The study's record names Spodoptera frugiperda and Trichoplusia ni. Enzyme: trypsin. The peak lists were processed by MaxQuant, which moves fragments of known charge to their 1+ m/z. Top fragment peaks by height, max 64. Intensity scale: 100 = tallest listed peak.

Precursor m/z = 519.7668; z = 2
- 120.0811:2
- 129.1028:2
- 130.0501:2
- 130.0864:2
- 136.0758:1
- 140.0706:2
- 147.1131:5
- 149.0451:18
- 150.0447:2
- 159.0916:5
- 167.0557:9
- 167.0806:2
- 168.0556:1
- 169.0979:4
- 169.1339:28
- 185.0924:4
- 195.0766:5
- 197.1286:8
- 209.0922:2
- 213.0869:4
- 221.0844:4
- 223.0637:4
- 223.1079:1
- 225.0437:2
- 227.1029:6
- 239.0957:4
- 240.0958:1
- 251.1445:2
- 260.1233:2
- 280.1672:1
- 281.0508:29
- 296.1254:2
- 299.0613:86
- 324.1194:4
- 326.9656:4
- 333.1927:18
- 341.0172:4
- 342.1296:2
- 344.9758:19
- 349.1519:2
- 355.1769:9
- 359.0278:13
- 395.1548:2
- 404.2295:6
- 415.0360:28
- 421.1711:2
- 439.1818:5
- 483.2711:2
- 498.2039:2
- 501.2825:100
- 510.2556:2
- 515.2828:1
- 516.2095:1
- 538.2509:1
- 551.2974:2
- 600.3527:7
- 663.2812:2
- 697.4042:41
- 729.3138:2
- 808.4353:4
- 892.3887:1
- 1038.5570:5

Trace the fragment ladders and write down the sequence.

The uncharged mass of the precursor at m/z 519.7668 (2+) is 1037.519 Da.

Series: y; read from: C-terminus; start: water plus a proton (19.018):
y1 147.1131: +128.0953 = K
y2 333.1927: +186.0796 = W
y3 404.2295: +71.0368 = A
y4 501.2825: +97.0530 = P
y5 600.3527: +99.0702 = V
y6 697.4042: +97.0515 = P
Mass difference, last y ion to MH+: 341.12 = a stretch that the mass alone does not identify

b ions read from the N-terminal end; the starting point is a proton (1.007):
b2 213.0869: +212.0796 = possibly D + P (order not shown)
b3 342.1296: +129.0427 = E
b4 439.1818: +97.0522 = P
b5 538.2509: +99.0691 = V

Putting the steps together: (212.0796 Da)EPVPAWK. This is not a full sequence.

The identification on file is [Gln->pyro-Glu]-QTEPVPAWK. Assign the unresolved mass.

The gap of 212.0796 is [Gln->pyro-Glu]-QT, calculated 212.080.
Whole peptide: calculated 1037.518 Da, measured 1037.519.

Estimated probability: 0.99
Marked peaks: 501.2825: y4, 697.4042: y6, 169.1339: int(PV-CO), 333.1927: y2, 355.1769: int(PAW), 197.1286: int(PV), 600.3527: y5, 227.1029: int(EP), 404.2295: y3, 159.0916: immonium W, 147.1131: y1, 439.1818: b4, 195.0766: b2-H2O, 185.0924: a2, 808.4353: y7-H2O, 213.0869: b2, 324.1194: b3-H2O, 169.0979: int(PA), 510.2556: a5, 342.1296: b3, 483.2711: y4-H2O, 130.0864: y1-NH3, 551.2974: int(PVPAW), 421.1711: b4-H2O, 209.0922: int(EP-H2O), 251.1445: y4^2, 129.1028: y1-H2O, 538.2509: b5